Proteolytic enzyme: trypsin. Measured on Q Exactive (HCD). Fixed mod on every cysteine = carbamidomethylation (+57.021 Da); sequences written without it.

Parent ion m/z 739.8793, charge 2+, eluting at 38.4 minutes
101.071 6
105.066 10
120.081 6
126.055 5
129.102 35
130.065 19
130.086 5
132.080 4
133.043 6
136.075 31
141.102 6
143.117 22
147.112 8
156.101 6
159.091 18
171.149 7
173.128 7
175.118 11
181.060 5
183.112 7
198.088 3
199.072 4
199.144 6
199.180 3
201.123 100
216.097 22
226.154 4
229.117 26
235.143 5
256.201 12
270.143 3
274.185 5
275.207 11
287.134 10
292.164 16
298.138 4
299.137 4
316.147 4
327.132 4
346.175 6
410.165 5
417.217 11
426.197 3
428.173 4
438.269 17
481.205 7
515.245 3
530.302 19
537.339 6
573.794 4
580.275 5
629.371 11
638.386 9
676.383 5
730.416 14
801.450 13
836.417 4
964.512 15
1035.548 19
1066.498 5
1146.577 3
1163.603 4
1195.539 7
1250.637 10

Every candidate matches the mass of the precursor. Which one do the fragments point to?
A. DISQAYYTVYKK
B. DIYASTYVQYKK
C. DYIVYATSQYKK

A.

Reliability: confident, 99%
Peak identities:
mz,ion
201.123,a2
129.102,y1-H2O
136.075,Y immonium
229.117,b2
216.097,internal SQ
1035.548,y8
438.269,y3
292.164,internal YK
964.512,y7
801.450,y6
275.207,y2
1250.637,y10
287.134,internal SQA
638.386,y5
147.112,y1
101.071,Q immonium
537.339,y4
130.086,y1-NH3
299.137,internal YY-CO
316.147,b3
573.794,y9-NH3++
298.138,b3-H2O
327.132,internal YY
1163.603,y9
1146.577,y9-NH3
426.197,b4-H2O
515.245,b5
198.088,internal SQ-H2O